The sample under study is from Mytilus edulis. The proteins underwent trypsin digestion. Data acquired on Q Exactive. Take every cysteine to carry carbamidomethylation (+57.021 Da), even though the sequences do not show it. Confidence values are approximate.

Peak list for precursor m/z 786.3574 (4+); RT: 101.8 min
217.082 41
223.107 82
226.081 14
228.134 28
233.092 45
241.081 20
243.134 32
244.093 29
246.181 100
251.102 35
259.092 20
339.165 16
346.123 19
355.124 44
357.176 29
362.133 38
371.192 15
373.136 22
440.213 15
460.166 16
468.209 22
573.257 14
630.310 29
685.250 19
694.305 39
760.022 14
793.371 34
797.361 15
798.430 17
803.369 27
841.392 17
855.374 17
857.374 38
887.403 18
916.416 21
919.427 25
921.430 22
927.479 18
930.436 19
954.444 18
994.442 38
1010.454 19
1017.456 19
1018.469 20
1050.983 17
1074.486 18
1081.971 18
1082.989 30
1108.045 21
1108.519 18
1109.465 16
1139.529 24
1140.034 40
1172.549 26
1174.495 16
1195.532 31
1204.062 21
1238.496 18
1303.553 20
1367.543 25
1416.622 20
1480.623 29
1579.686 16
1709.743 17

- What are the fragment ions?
  217.08 -> internal-SE; 223.11 -> a2; 226.08 -> internal-EN-H2O; 228.13 -> internal-NL; 233.09 -> b2-H2O; 241.08 -> internal-EE-H2O; 243.13 -> internal-LE; 244.09 -> internal-EN; 246.18 -> y2; 251.10 -> b2; 259.09 -> internal-EE; 339.17 -> internal-ENL-H2O; 346.12 -> internal-SEE; 355.12 -> internal-EEN-H2O; 357.18 -> internal-ENL; 362.13 -> b3-H2O; 371.19 -> internal-IEQ; 373.14 -> internal-EEN; 460.17 -> internal-SEEN; 630.31 -> y6-CH4SO; 694.31 -> y6; 760.02 -> y19+++; 793.37 -> y7-CH4SO; 857.37 -> y7; 930.44 -> y8-CH4SO; 954.44 -> y16++; 1018.47 -> y17++; 1050.98 -> y18-CH4SO++; 1074.49 -> y18-NH3++; 1082.99 -> y18++; 1109.47 -> y9; 1139.53 -> y19++; 1140.03 -> y19++ isotope; 1174.50 -> y10-CH4SO; 1195.53 -> y20-NH3++; 1204.06 -> y20++; 1238.50 -> y10; 1367.54 -> y11; 1416.62 -> y12-CH4SO; 1480.62 -> y12; 1579.69 -> y13

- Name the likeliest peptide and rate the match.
  YSEENLEIEQAKEVLEEDHYGM(ox)EDVK
Chance of being right: 99%

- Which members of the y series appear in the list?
  y2, y6, y7, y9, y10, y11, y12, y13, y16, y17, y18, y19 and y20.

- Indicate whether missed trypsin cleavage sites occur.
  No cut occurred after K12, so the count is 1.

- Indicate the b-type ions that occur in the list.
  b2.

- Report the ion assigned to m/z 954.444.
  The identity of the m/z 954.444 peak is y16++: the last 16 residues (AKEVLEEDHYGMEDVK), charge 2+.